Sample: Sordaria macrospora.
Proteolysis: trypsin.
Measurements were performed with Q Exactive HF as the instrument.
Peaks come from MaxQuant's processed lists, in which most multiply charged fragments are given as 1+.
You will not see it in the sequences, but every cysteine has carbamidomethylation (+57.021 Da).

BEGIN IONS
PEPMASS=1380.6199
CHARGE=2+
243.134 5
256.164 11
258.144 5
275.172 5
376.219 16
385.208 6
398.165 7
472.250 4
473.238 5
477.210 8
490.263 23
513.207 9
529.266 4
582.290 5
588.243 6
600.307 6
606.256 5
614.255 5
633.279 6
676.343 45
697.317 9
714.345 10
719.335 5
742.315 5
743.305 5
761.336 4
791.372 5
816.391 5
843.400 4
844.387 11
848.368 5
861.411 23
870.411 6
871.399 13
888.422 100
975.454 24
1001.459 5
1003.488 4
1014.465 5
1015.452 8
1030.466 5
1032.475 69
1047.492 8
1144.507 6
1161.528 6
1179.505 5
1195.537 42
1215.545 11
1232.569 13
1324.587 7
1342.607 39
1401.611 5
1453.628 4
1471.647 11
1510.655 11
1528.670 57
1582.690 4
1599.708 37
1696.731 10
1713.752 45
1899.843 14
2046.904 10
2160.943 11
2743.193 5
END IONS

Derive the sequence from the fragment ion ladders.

The precursor has m/z 1380.6199 and charge 2+, which gives a neutral mass of 2759.225 Da.

y ions read from the C-terminal end; the starting point is water plus a proton (19.018):
y2 275.172: +256.154 = a gap that may be K + Q (this step gives no order)
y3 376.219: +101.047 = T
y4 490.263: +114.044 = N
y5 676.343: +186.080 = W
y6 791.372: +115.029 = D
y7 888.422: +97.050 = P
y8 975.454: +87.032 = S
y9 1032.475: +57.021 = G
y10 1195.537: +163.062 = Y
y11 1342.607: +147.070 = F
y12 1471.647: +129.040 = E
y13 1528.670: +57.023 = G
y14 1599.708: +71.038 = A
y15 1713.752: +114.044 = N
y16 1899.843: +186.091 = W
y17 2046.904: +147.061 = F
y18 2160.943: +114.039 = N
Subtracting the last y ion from MH+: 599.29 = an unassigned stretch

Series: b; read from: N-terminus; start: a proton (1.007):
b? 256.164: +255.157 = a gap that may be R + V (this step gives no order)
b? 385.208: +129.044 = E
b? 529.266: +144.058 = a gap that may be G + S (this step gives no order)
b? 714.345: +185.079 = a gap that may be A + N, or G + Q (this step gives no order)
b? 861.411: +147.066 = F
b? 1047.492: +186.081 = W
b? 1161.528: +114.036 = N
b? 1232.569: +71.041 = A

Between the cleavages of b 529.266 and y 2160.943, by the precursor mass: 71.03 = A

Partial sequence: <gap 255.157>E<gap 144.058>ANFWNAGEFYGSPDWNT<gap 256.154>.

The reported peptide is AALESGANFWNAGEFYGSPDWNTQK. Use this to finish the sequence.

AAL accounts for the 255.157 gap (calc. 255.158).
SG accounts for the 144.058 gap (calc. 144.053).
QK accounts for the 256.154 gap (calc. 256.154).
Total: 2759.225 Da calculated, 2759.225 Da from the precursor.

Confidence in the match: confident, 99%
Fragment ions: 243.134: internal LE, 256.164: b3, 258.144: y2-NH3, 275.172: y2, 376.219: y3, 385.208: b4, 472.250: y4-H2O, 473.238: y4-NH3, 490.263: y4, 513.207: internal PDWN, 529.266: b6, 582.290: b7-H2O, 614.255: internal PDWNT, 676.343: y5, 697.317: b8-NH3, 714.345: b8, 742.315: internal PDWNTQ, 791.372: y6, 843.400: b9-H2O, 844.387: b9-NH3, 848.368: y15-H2O 2+, 861.411: b9, 870.411: y7-H2O, 871.399: y7-NH3, 888.422: y7, 975.454: y8, 1014.465: y9-H2O, 1015.452: y9-NH3, 1030.466: b10-NH3, 1032.475: y9, 1047.492: b10, 1144.507: b11-NH3, 1161.528: b11, 1179.505: y21-H2O 2+, 1195.537: y10, 1215.545: b12-NH3, 1232.569: b12, 1324.587: y11-H2O, 1342.607: y11, 1401.611: b14-NH3, 1453.628: y12-H2O, 1471.647: y12, 1510.655: y13-H2O, 1528.670: y13, 1582.690: y14-NH3, 1599.708: y14, 1696.731: y15-NH3, 1713.752: y15, 1899.843: y16, 2046.904: y17, 2160.943: y18